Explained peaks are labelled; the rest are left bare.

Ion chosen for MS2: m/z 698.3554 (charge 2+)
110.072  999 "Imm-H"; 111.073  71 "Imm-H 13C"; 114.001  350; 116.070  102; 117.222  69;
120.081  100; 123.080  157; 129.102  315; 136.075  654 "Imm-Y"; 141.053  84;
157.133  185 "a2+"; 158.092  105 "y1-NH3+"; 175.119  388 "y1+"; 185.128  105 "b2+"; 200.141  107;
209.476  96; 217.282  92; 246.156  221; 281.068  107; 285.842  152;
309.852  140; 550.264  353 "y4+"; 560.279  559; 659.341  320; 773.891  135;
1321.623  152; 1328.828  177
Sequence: LAPAHQLDYPDR - fairly confident, 90%
Elemental formula: C62H94N18O19
Monoisotopic mass: 1394.6943 Da
Error: +1.4 ppm
Explained intensity: 45%
Bond coverage: 3 of 11
Protein match: Methyltransferase type 11 domain-containing protein (Synpcc7942_0496, Q31QZ1)

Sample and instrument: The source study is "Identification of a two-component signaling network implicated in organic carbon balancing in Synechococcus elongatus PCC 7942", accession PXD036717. In terms of species, the sample is from Synechococcus elongatus PCC 7942 = FACHB-805. The study looks for two-component signaling proteins in Synechococcus elongatus PCC 7942 that may sense sugar or energy status, using a strain engineered to export sucrose (CscB-SPS). Proximity labeling with APEX2 fused to RpaA, CikB, ManS or NblS mapped the protein interactors of each factor against the parent strain without the fusion. The runs here are combined search outputs for each bait-versus-control comparison. Sample details: strain: PCC 7942; material: cells; genotype: sucrose export strain (CscB-SPS); extract: streptavidin-enriched biotinylated proteins; comparison: NblS-APEX2 bait versus parent strain without fusion. Digested with trypsin. Instrument | Q Exactive. Where isotope peaks gave a fragment's charge, it was converted to its singly charged m/z.